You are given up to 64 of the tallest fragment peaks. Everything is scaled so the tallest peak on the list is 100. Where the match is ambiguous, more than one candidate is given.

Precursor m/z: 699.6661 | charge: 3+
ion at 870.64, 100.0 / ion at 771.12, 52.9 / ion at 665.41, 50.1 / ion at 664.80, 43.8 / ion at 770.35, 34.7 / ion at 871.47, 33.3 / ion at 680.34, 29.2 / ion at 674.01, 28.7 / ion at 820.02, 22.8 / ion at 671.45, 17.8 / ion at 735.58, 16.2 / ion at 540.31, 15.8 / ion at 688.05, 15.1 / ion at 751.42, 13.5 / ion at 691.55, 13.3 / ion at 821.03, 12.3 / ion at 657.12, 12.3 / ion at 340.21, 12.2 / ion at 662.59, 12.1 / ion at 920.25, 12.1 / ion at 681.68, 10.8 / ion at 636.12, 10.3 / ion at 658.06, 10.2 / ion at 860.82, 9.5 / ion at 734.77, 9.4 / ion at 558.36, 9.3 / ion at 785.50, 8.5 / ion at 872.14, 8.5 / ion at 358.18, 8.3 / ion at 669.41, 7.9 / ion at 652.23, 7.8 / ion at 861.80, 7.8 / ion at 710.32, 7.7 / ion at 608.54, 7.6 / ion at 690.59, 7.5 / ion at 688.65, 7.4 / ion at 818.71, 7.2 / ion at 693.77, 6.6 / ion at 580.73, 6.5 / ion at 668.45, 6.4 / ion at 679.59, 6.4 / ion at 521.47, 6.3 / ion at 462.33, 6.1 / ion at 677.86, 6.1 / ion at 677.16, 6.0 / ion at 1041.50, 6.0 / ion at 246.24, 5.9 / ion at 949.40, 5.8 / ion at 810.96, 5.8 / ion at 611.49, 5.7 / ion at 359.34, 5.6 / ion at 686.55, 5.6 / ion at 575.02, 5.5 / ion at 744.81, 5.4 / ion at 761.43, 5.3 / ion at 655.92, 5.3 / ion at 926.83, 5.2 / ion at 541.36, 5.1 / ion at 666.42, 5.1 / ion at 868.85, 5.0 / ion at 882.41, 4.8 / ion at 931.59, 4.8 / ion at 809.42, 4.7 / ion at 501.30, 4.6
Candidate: GSGGVTVARPEGFMAAM[Oxidation]TDAR
Confidence: 90%
Other possibilities: GSGGVTVARPEGFM[Oxidation]AAMTDAR, 10%
PTMs: oxidation on M17 | Monoisotopic mass: 2095.9779 Da | Mass error: -0.7 ppm | Explained intensity: 45%
Assigned peaks, assuming the first: y2 = 246.24 | y4 = 462.33 | y6 = 680.34 | y7 = 751.42 | y12(2+) = 657.12 | y13(2+) = 734.77 | y14(2+) = 770.35 | y15(2+) = 820.02 | y16(2+) = 870.64 | y17(2+) = 920.25 | b5 = 358.18 | b7 = 558.36 | b9 = 785.50 | b14(2+) = 674.01 | b5-H2O = 340.21 | b7-H2O = 540.31 | b14-H2O(2+) = 664.80 | b7-H2O 13C = 541.36

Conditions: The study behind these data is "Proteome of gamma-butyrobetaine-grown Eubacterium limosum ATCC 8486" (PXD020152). The sample material stems from Eubacterium limosum. Sample conditions: strain: ATCC 8486; genome: CP019962.1; material: cells; treatment: gamma-butyrobetaine as growth substrate; dose: 50 mM; medium: defined anaerobic low salt medium. The digest was prepared with trypsin. These spectra were measured on Orbitrap Fusion. Fragment m/z values are accurate only to about 0.5.